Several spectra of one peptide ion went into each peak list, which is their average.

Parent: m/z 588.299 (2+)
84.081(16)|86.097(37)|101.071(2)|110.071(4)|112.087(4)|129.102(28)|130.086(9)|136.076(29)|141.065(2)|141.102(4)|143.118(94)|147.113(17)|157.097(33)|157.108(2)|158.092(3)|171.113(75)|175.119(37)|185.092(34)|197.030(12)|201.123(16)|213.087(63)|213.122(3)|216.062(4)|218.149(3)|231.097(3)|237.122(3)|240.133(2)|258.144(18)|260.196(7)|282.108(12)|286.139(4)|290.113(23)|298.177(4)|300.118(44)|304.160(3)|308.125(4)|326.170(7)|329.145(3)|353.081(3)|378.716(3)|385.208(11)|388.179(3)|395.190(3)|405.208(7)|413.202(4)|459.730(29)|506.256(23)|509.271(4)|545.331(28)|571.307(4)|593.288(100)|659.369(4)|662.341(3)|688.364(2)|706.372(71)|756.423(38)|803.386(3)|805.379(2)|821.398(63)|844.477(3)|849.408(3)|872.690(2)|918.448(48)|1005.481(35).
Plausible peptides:
1. AVSPDISTTER, almost certain
Chemical formula: C48H82N14O20 | Calculated monoisotopic mass: 1174.5830 Da | Cleavages seen: 9 of 10 | Species: Mus musculus | Residues the ladder does not order: A1-V2
What each peak is:
mz,ion
175.119,y1
304.160,y2
405.208,y3
506.256,y4
593.288,y5
706.372,y6
821.398,y7
918.448,y8
459.730,y8^2
1005.481,y9
171.113,b2
258.144,b3
157.108,y1-H2O
158.092,y1-NH3
388.179,y3-NH3
688.364,y6-H2O
803.386,y7-H2O
240.133,b3-H2O
143.118,a2
157.097,int SP-CO
185.092,int SP
201.123,int IS
213.087,int PD
231.097,int TE
282.108,int SPD-H2O
300.118,int SPD
326.170,int PDI
413.202,int SPDI
86.097,immonium L/I
112.087,immonium R-NH3

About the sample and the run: Sample from Mus musculus. MS/MS fragmentation: HCD.